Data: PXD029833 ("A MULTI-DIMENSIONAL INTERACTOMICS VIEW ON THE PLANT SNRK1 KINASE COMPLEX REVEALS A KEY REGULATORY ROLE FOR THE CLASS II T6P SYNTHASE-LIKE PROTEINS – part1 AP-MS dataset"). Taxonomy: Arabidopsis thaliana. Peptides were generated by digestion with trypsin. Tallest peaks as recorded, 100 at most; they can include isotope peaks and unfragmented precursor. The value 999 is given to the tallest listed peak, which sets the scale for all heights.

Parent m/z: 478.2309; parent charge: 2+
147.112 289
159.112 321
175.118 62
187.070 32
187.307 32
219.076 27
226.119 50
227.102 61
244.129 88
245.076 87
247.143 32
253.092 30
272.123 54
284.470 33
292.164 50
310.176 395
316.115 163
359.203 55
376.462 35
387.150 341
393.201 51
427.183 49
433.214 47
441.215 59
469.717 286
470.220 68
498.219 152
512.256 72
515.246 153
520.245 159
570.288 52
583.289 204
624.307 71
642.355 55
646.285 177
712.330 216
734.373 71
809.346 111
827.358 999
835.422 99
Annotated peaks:
- 147.112: y1
- 310.176: y2
- 441.215: y3
- 512.256: y4
- 583.289: y5
- 712.330: y6
- 827.358: y7
- 244.129: b2
- 515.246: b5
- 646.285: b6
- 809.346: b7
- 292.164: y2-H2O
- 226.119: b2-H2O
- 227.102: b2-NH3
- 427.183: b4-NH3
- 498.219: b5-NH3
- 469.717: p-NH3++
- 245.076: int(DE)
- 272.123: int(EAA)
- 316.115: int(DEA)
- 387.150: int(DEAA)
- 470.220: p-NH3++ 13C
Plausible peptides:
1. KDEAAMYK | confident, 99%
Elemental formula: C41H66N10O14S
Precursor mass error: -0.9 ppm
Share of listed intensity explained: 77%
Bond coverage: 7 of 7
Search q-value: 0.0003